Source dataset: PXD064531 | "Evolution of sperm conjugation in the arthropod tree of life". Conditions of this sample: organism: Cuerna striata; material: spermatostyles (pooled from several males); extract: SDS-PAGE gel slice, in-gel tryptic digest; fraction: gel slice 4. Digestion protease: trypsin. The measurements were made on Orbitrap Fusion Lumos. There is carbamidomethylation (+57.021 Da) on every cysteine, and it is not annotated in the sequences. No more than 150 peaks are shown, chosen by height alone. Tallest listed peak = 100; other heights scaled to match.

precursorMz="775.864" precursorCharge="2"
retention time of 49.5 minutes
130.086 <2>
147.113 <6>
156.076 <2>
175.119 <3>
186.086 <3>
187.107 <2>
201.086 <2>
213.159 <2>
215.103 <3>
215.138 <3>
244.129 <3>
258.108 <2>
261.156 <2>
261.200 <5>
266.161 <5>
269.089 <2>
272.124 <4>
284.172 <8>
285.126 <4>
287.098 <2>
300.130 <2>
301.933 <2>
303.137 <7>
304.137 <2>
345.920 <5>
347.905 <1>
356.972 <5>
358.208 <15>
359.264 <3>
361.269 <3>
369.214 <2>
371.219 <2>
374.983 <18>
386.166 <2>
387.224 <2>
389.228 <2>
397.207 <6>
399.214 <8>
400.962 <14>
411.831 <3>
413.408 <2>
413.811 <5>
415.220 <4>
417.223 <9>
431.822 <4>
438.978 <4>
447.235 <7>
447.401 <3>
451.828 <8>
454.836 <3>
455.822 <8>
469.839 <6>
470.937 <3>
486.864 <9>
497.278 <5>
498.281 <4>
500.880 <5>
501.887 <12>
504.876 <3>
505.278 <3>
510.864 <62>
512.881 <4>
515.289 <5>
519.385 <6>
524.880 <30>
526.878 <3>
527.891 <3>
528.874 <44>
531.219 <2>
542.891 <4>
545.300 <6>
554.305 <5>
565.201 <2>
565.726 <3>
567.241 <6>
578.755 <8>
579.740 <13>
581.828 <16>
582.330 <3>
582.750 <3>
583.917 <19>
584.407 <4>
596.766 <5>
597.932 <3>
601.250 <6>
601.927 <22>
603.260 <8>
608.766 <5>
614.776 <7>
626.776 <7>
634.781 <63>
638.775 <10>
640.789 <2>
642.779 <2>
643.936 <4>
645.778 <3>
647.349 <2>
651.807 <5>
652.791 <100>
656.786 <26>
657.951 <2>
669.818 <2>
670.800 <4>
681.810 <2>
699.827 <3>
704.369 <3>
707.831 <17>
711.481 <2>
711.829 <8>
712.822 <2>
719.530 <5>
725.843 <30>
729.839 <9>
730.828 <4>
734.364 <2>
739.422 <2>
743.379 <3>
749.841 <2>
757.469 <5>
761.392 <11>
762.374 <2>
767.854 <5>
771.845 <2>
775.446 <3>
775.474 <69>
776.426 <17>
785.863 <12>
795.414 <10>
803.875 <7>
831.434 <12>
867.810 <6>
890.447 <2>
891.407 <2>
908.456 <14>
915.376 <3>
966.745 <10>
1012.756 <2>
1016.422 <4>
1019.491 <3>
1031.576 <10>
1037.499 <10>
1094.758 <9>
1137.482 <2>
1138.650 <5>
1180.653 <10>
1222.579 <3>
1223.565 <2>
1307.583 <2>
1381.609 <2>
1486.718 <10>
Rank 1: VDNGQEFGGSIYHK
Conf.: 0.90
Alternatives: nothing close
Modifications: none; Formula: C68H99N19O23; Calculated mass: 1549.7161 Da; Share of listed intensity explained: 7%; Cleavages seen: 11 of 13; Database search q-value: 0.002; Protein match: Uncharacterized protein (g.21870, A0A1B6G7T5); Measured neutral mass: 1549.713 Da; Peptide ends: one end was not made by the enzyme; Order not fixed by the main ion series: V1-D2, S10-I11
Ion assignments: 147.113: y1 | 284.172: y2 | 447.235: y3 | 647.349: y5 | 704.369: y6 | 761.392: y7 | 908.456: y8 | 1037.499: y9 | 1222.579: y11 | 215.103: b2 | 386.166: b4 | 130.086: y1-NH3 | 266.161: y2-H2O | 743.379: y7-H2O | 890.447: y8-H2O | 1019.491: y9-H2O | 187.107: a2